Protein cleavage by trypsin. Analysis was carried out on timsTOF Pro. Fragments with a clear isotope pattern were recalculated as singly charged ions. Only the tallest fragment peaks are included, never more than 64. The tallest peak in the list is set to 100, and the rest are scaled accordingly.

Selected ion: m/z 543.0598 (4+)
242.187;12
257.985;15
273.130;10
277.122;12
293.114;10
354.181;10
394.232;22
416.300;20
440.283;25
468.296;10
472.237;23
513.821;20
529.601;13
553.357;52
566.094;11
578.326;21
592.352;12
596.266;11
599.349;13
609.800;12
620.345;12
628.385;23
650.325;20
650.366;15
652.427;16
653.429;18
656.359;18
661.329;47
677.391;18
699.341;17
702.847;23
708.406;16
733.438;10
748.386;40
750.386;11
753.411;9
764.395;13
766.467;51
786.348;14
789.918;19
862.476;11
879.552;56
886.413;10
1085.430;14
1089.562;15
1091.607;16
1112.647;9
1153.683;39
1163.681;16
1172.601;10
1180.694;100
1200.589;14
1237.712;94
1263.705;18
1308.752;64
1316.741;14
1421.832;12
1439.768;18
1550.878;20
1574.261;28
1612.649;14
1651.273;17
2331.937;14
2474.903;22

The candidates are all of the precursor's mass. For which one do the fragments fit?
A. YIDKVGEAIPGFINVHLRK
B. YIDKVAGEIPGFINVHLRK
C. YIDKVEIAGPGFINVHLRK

C
Per candidate, the matched b and y ions number 10 for A, 10 for B and 14 for C.

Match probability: 99%
Peak labels: 416.30 is y3, 553.36 is y4, 652.43 is y5, 766.47 is y6, 879.55 is y7, 440.28 is y7^2, 513.82 is y8^2, 1180.69 is y10, 394.23 is y10^3, 1237.71 is y11, 1308.75 is y12, 1421.83 is y13, 1550.88 is y14, 748.39 is b6, 1163.68 is y10-17, 472.24 is internal-DKVE